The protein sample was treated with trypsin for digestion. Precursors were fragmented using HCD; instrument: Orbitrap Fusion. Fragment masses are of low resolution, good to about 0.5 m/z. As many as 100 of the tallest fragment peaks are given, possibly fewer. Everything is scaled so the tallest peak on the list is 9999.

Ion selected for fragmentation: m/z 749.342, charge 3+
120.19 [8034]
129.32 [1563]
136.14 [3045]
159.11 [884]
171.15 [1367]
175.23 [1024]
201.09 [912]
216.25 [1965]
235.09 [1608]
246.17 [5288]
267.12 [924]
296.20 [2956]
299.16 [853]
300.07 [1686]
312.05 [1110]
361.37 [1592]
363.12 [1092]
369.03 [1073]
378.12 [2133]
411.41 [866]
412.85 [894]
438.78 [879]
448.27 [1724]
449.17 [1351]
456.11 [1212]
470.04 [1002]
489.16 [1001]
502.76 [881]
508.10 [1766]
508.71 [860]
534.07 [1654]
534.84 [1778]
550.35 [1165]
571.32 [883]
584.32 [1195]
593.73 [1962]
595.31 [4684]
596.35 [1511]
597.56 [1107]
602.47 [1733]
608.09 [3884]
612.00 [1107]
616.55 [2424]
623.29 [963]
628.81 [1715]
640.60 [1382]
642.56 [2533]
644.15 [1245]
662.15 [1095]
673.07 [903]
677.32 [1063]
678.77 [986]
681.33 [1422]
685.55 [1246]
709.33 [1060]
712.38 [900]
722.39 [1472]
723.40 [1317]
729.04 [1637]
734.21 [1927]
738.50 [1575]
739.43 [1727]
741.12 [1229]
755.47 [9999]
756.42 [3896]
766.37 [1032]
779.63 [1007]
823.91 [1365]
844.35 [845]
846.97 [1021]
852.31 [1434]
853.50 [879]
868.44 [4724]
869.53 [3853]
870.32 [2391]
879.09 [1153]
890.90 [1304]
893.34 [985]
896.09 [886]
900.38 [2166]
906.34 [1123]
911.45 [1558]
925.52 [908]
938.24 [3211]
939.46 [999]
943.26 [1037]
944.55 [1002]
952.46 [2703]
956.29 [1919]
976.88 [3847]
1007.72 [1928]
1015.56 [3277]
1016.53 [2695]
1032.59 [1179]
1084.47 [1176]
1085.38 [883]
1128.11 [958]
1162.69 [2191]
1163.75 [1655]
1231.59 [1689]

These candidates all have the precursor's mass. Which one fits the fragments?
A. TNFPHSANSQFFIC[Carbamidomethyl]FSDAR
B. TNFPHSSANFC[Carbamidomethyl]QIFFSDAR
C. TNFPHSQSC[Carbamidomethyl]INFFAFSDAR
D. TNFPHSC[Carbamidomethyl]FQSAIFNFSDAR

Select A (TNFPHSANSQFFIC[Carbamidomethyl]FSDAR).

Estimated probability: 0.99
Labelled peaks:
120.19,imm(F)
175.23,y1
216.25,b2
246.17,y2
361.37,y3
448.27,y4
595.31,y5
596.35,y5 isotope
616.55,b11 2+
755.47,y6 or b7
868.44,y7
1015.56,y8
1016.53,y8 isotope
1162.69,y9
1163.75,y9 isotope
1231.59,b11